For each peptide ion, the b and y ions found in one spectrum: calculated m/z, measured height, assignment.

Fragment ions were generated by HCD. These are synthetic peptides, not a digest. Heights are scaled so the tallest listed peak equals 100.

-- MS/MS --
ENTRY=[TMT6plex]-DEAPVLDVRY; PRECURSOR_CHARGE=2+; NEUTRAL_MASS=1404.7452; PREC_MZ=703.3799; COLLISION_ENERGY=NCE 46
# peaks
182.08 = 3 "y1",
338.18 = 14 "y2",
345.20 = 75 "b1",
437.25 = 100 "y3",
474.24 = 99 "b2",
545.28 = 90 "b3",
552.28 = 3 "y4",
642.33 = 20 "b4",
741.40 = 24 "b5",
854.48 = 3 "b6",
861.48 = 3 "y7",
932.52 = 3 "y8",
969.51 = 10 "b7",
1061.56 = 3 "y9"

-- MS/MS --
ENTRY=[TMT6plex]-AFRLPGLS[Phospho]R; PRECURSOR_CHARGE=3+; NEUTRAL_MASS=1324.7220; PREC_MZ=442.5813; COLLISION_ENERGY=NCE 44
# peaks
175.12 = 22 "y1",
301.21 = 96 "b1",
302.69 = 100 "b3++",
359.23 = 5 "b4++",
407.76 = 4 "b5++",
436.27 = 33 "b6++",
448.28 = 72 "b2",
492.81 = 3 "b7++",
604.38 = 2 "b3",
871.54 = 3 "b6"

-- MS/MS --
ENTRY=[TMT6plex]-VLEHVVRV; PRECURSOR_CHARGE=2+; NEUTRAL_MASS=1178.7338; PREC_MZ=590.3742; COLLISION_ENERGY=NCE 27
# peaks
274.19 = 4 "y2",
329.24 = 55 "b1",
354.72 = 10 "b4++",
373.26 = 7 "y3",
404.25 = 15 "b5++",
442.32 = 14 "b2",
453.78 = 19 "b6++",
531.83 = 100 "b7++",
571.37 = 74 "b3",
609.38 = 76 "y5",
708.42 = 10 "b4",
738.43 = 12 "y6",
807.49 = 9 "b5",
851.51 = 40 "y7"

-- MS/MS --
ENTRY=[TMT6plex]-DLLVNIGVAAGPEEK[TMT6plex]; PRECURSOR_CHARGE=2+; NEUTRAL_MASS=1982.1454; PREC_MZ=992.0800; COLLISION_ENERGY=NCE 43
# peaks
345.20 = 100 "b1",
376.28 = 27 "y1",
458.28 = 73 "b2",
505.32 = 13 "y2",
571.37 = 54 "b3",
634.36 = 1 "y3",
670.43 = 20 "b4",
731.41 = 9 "y4",
784.48 = 18 "b5",
788.44 = 12 "y5",
859.47 = 7 "y6",
897.56 = 3 "b6",
930.51 = 6 "y7",
954.58 = 5 "b7",
1053.65 = 1 "b8",
1086.60 = 3 "y9"

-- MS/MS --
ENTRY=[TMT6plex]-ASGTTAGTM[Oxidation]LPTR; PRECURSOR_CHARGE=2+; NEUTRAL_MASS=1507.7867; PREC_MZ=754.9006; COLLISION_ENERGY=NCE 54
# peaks
175.12 = 100 "y1",
276.17 = 5 "y2",
301.21 = 49 "b1",
373.22 = 37 "y3",
388.24 = 28 "b2",
445.26 = 34 "b3",
486.30 = 13 "y4",
546.31 = 36 "b4",
647.36 = 36 "b5",
718.39 = 18 "b6",
775.41 = 24 "b7",
876.46 = 6 "b8"

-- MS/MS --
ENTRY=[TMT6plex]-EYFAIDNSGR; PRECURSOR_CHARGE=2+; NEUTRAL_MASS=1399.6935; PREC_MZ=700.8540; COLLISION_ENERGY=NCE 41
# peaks
175.12 = 37 "y1",
232.14 = 7 "y2",
319.17 = 9 "y3",
359.21 = 52 "b1",
433.22 = 100 "y4",
522.28 = 42 "b2",
548.24 = 7 "y5",
661.33 = 3 "y6",
669.34 = 50 "b3",
732.36 = 14 "y7",
740.38 = 65 "b4",
853.47 = 12 "b5",
879.43 = 15 "y8",
968.49 = 28 "b6",
1042.50 = 25 "y9",
1082.54 = 2 "b7",
1226.59 = 8 "b9"

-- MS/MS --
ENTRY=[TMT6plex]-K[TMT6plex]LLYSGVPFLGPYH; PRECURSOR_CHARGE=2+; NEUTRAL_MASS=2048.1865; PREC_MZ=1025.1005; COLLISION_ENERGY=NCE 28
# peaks
156.08 = 51 "y1",
319.14 = 5 "y2",
416.19 = 46 "y3",
473.21 = 82 "y4",
586.30 = 34 "y5",
587.43 = 10 "b1",
610.39 = 20 "b7++",
675.35 = 7 "y12++",
700.51 = 7 "b2",
732.45 = 31 "b9++",
789.00 = 29 "b10++",
813.60 = 12 "b3",
817.51 = 39 "b11++",
830.42 = 98 "y7",
947.57 = 40 "b13++",
976.66 = 11 "b4",
1063.69 = 7 "b5",
1073.54 = 5 "y10",
1120.71 = 12 "b6",
1219.78 = 100 "b7",
1236.60 = 4 "y11",
1463.90 = 19 "b9",
1576.99 = 26 "b10",
1634.01 = 16 "b11"

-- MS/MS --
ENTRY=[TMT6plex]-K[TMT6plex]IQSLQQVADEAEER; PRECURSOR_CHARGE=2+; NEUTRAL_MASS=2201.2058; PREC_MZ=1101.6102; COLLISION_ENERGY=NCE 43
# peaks
175.12 = 100 "y1",
304.16 = 84 "y2",
433.20 = 9 "y3",
504.24 = 39 "y4",
587.43 = 92 "b1",
633.28 = 78 "y5",
642.91 = 20 "b7++",
692.44 = 4 "b8++",
700.51 = 25 "b2",
748.31 = 10 "y6",
785.47 = 4 "b10++",
819.35 = 10 "y7",
828.57 = 33 "b3",
915.60 = 25 "b4",
918.42 = 8 "y8",
1028.69 = 15 "b5",
1156.75 = 13 "b6",
1284.80 = 6 "b7",
1374.65 = 6 "y12",
1502.71 = 4 "y13"

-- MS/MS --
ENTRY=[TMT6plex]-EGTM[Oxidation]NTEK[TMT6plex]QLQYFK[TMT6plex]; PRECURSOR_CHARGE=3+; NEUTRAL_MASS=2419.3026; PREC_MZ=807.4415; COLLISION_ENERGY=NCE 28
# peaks
359.21 = 67 "b1",
376.28 = 100 "y1",
416.23 = 13 "b2",
517.28 = 20 "b3",
523.34 = 72 "y2",
664.32 = 7 "b4",
683.36 = 31 "b8++",
686.41 = 84 "y3",
706.94 = 89 "y7++",
747.39 = 71 "b9++",
771.46 = 84 "y8++",
778.36 = 5 "b5",
803.93 = 54 "b10++",
814.47 = 72 "y4",
821.98 = 25 "y9++",
867.96 = 43 "b11++",
879.00 = 20 "y10++",
927.55 = 34 "y5",
949.49 = 31 "b12++",
1008.45 = 10 "b7",
1023.02 = 11 "b13++",
1031.56 = 20 "y13++",
1055.61 = 20 "y6"

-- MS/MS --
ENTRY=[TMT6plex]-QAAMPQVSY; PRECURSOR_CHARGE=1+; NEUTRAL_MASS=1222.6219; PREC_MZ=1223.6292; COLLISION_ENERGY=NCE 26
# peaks
358.23 = 8 "b1",
429.27 = 9 "b2",
500.30 = 32 "b3",
593.29 = 11 "y5",
631.34 = 100 "b4",
724.33 = 4 "y6",
728.40 = 2 "b5",
856.45 = 18 "b6",
866.41 = 1 "y8",
955.52 = 31 "b7",
1042.56 = 15 "b8"

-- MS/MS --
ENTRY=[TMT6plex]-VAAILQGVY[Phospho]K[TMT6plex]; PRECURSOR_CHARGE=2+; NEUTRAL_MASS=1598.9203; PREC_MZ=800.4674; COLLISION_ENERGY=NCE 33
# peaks
329.24 = 77 "b1",
376.28 = 52 "y1",
400.28 = 63 "b2",
471.31 = 100 "b3",
584.40 = 99 "b4",
619.31 = 35 "y2",
697.48 = 71 "b5",
718.37 = 14 "y3",
775.40 = 98 "y4",
825.54 = 52 "b6",
882.56 = 13 "b7",
903.45 = 4 "y5",
981.63 = 14 "b8",
1016.54 = 55 "y6",
1129.62 = 19 "y7",
1200.66 = 18 "y8",
1224.66 = 8 "b9",
1271.70 = 31 "y9"